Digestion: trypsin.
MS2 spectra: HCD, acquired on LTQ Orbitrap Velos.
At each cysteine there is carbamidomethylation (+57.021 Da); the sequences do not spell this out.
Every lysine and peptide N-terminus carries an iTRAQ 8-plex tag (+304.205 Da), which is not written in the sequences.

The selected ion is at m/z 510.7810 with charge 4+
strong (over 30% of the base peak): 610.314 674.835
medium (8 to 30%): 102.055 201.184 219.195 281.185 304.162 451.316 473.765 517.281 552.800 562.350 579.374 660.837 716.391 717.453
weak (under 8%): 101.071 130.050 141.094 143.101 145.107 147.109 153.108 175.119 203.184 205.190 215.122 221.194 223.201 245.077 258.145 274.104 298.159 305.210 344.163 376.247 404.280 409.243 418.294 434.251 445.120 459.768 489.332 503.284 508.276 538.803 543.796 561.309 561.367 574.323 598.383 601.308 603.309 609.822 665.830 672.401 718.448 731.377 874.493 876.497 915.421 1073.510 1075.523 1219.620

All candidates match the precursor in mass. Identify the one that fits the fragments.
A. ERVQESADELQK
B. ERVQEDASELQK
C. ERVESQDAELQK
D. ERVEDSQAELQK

A fits best. The b and y ion matches total 11 for A, 9 for B, 8 for C and 7 for D.

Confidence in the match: 90%
Explained peaks:
Q immonium	101.071
E immonium	102.055
int. DE	245.077
int. SAD	274.104
cleaved tag	305.210
b4++	409.243
b1+	434.251
y1+	451.316
b5++	473.765
b6-H2O++	508.276
b6++	517.281
y7-H2O++	538.803
b7-H2O++	543.796
b7++	552.800
y2-H2O+	561.367
y2+	579.374
b8-H2O++	601.308
b8++	610.314
b9-H2O++	665.830
b3-NH3+	672.401
b9++	674.835
b10++	731.377
b8+	1219.620